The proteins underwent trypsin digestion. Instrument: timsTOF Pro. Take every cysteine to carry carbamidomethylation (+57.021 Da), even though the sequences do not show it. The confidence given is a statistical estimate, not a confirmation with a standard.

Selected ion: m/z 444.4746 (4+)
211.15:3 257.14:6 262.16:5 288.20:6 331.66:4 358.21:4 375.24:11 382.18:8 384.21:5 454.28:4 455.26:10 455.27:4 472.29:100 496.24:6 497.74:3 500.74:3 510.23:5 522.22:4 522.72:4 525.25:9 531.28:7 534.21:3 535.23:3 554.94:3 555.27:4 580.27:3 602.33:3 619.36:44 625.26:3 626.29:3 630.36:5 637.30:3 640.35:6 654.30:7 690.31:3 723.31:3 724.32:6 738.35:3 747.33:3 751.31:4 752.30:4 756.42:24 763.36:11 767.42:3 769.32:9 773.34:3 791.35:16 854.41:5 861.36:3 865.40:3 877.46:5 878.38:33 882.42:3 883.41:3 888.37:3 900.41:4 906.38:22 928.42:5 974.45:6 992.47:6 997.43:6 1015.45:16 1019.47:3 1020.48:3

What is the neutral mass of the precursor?
M = (m/z − 1.00728) × 4 = 1773.869 Da.

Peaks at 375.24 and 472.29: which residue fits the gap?
The separation is 97.05, consistent with proline (P) at residue mass 97.05.

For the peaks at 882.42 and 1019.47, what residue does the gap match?
Spacing 137.05 -> histidine (H), residue mass 137.06.

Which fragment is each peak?
211.15: int(PI), 262.16: y(2), 358.21: y(3)-17, 375.24: y(3), 454.28: y(4)-18, 455.26: y(4)-17, 472.29: y(4), 510.23: b(9)^2+, 602.33: y(5)-17, 619.36: y(5), 738.35: b(6), 756.42: y(6), 854.41: a(8), 882.42: b(8), 1019.47: b(9)

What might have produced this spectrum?
1. LDTHRDGSHHFPISR (99%)

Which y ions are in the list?
y2, y3, y4, y5 and y6.

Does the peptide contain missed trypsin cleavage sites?
After R5; 1 in total.